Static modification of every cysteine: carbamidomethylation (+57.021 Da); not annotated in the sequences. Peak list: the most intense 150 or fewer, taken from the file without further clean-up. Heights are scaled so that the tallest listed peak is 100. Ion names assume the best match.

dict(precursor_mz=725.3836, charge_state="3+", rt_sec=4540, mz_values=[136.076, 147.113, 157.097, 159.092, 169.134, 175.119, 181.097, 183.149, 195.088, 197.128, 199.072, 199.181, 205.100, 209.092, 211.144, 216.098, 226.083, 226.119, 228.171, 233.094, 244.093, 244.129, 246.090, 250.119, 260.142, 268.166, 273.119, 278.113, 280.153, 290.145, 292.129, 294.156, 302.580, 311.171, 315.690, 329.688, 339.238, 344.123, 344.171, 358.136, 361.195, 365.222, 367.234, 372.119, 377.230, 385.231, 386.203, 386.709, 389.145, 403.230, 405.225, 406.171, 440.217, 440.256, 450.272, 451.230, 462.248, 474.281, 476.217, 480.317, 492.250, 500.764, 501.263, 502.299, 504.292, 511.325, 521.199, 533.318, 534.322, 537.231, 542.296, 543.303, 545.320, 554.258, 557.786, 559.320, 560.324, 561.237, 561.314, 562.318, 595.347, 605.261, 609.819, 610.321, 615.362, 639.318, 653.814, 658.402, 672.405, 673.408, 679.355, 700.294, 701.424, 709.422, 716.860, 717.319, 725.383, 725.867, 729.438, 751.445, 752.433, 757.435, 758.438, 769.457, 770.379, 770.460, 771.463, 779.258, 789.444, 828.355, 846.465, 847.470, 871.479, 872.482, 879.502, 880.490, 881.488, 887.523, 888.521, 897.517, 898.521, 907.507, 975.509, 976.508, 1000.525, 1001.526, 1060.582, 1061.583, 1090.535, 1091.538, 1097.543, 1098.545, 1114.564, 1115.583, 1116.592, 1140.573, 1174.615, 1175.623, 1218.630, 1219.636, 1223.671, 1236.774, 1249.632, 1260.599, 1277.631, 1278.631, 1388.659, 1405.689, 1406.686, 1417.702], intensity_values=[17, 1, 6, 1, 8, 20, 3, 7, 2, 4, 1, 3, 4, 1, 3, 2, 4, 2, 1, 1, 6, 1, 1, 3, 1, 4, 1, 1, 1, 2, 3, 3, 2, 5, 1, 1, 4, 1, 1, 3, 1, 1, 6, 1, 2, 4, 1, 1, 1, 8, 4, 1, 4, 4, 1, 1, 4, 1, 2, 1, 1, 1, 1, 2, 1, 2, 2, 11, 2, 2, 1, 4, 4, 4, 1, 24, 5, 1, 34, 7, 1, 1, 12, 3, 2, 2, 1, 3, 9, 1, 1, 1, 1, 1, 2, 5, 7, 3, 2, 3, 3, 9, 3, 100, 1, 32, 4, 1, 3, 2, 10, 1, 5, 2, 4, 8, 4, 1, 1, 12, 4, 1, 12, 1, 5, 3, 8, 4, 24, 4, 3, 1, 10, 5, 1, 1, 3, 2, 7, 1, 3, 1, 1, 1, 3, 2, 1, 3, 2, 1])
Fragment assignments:
| m/z | ion |
|---|---|
| 175.119 | y1 |
| 290.145 | y2 |
| 403.230 | y3 |
| 502.299 | y4 |
| 559.320 | y5 |
| 672.405 | y6 |
| 769.457 | y7 |
| 385.231 | y7²⁺ |
| 897.517 | y8 |
| 1060.582 | y9 |
| 1174.615 | y10 |
| 1417.702 | y12 |
| 268.166 | b3 |
| 405.225 | b4 |
| 462.248 | b5 |
| 561.314 | b6 |
| 329.688 | b7²⁺ |
| 757.435 | b8 |
| 871.479 | b9 |
| 1000.525 | b10 |
| 500.764 | b10²⁺ |
| 1114.564 | b11 |
| 557.786 | b11²⁺ |
| 1277.631 | b12 |
| 639.318 | b12²⁺ |
| 1405.689 | b13 |
| 273.119 | y2-NH3 |
| 386.203 | y3-NH3 |
| 542.296 | y5-NH3 |
| 751.445 | y7-H2O |
| 752.433 | y7-NH3 |
| 879.502 | y8-H2O |
| 880.490 | y8-NH3 |
| 440.256 | y8-H2O²⁺ |
| 543.303 | b6-H2O |
| 492.250 | b10-NH3²⁺ |
| 1097.543 | b11-NH3 |
| 1260.599 | b12-NH3 |
| 1388.659 | b13-NH3 |
| 377.230 | a4 |
| 533.318 | a6 |
| 729.438 | a8 |
| 1249.632 | a12 |
| 725.383 | parent³⁺ |
| 157.097 | int(GV) |
| 169.134 | int(VP-CO) |
| 183.149 | int(PL-CO) |
| 195.088 | int(HG) |
| 197.128 | int(VP) |
| 211.144 | int(PL) |
| 216.098 | int(NE-CO) |
| 226.083 | int(NE-H2O) |
| 226.119 | int(QP) |
| 244.093 | int(NE) |
| 250.119 | int(NY-CO) |
| 278.113 | int(NY) |
| 292.129 | int(YQ) |
| 294.156 | int(HGV) |
| 311.171 | int(PVN) |
| 358.136 | int(NEN) |
| 367.234 | int(PLGV) |
| 406.171 | int(NYQ) |
| 440.217 | int(PVNE) |
| 480.317 | int(PLGVI) |
| 504.292 | int(PLHGV) |
| 521.199 | int(NENY) |
| 554.258 | int(PVNEN) |
| 595.347 | int(PLGVID) |
| 717.319 | int(PVNENY) |
| 136.076 | imm. Y |
| 501.263 | b10²⁺ M+1 |
| 534.322 | a6 M+1 |
| 560.324 | y5 M+1 |
| 562.318 | b6 M+1 |
| 673.408 | y6 M+1 |
| 758.438 | b8 M+1 |
| 770.460 | y7 M+1 |
| 771.463 | y7 M+2 |
| 872.482 | b9 M+1 |
| 881.488 | y8-NH3 M+1 |
| 898.521 | y8 M+1 |
| 1001.526 | b10 M+1 |
| 1061.583 | y9 M+1 |
| 1098.545 | b11-NH3 M+1 |
| 1175.623 | y10 M+1 |
| 1278.631 | b12 M+1 |
| 1406.686 | b13 M+1 |
Best match: GPLHGVPVNENYQPLGVIDR
Estimated probability: 99%
Modified residues: none
Calculated mass: 2173.1280 Da
Mass error: +0.4 ppm
Bonds covered: 17 of 19
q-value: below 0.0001
From protein: Acetyl-CoA carboxylase (KK1_025241, A0A151SDE1)
Protein positions: 1504-1523
Measured neutral mass: 2173.129 Da
Order not fixed by the main ion series: G1-L3

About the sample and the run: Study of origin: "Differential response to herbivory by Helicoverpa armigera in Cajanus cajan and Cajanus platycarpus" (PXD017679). This one is from Cajanus cajan. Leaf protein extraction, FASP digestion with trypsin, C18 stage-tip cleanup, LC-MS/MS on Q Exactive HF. Sample conditions: material: leaf. Cleaved with trypsin. Measurements were performed with Q Exactive HF as the instrument.